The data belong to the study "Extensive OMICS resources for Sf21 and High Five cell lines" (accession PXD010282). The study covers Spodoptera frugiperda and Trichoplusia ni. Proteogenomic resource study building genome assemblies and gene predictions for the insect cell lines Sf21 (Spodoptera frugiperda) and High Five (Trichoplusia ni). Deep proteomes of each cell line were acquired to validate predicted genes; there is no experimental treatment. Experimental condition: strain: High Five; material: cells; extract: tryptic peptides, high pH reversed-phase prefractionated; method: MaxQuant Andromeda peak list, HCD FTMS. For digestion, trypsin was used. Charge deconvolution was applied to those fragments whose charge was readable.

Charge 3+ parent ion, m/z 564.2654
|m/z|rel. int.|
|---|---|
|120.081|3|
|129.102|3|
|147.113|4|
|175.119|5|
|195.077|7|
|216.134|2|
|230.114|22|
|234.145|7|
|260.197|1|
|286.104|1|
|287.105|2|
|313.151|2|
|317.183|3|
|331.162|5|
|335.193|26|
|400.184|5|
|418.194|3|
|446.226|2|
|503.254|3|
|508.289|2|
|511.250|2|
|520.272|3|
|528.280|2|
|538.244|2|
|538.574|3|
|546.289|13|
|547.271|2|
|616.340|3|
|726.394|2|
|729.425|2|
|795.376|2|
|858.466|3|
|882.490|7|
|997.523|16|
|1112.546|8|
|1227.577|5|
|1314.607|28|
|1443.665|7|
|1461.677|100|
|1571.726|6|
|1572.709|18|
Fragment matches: 175.119: y1+, 508.289: y4+, 726.394: y6+, 882.490: y7+, 997.523: y8+, 1112.546: y9+, 1227.577: y10+, 1314.607: y11+, 1461.677: y12+, 795.376: y13++, 230.114: b2+, 1443.665: y12-H2O+, 1571.726: y13-H2O+, 1572.709: y13-NH3+, 120.081: Imm-F
Rank 1: TQFSDDDRAFGYLR
Certainty: high, 99%
Close rivals: none
Chemical formula: C74H107N21O25; Precursor error: -0.2 ppm; Cleavages seen: 10 of 13; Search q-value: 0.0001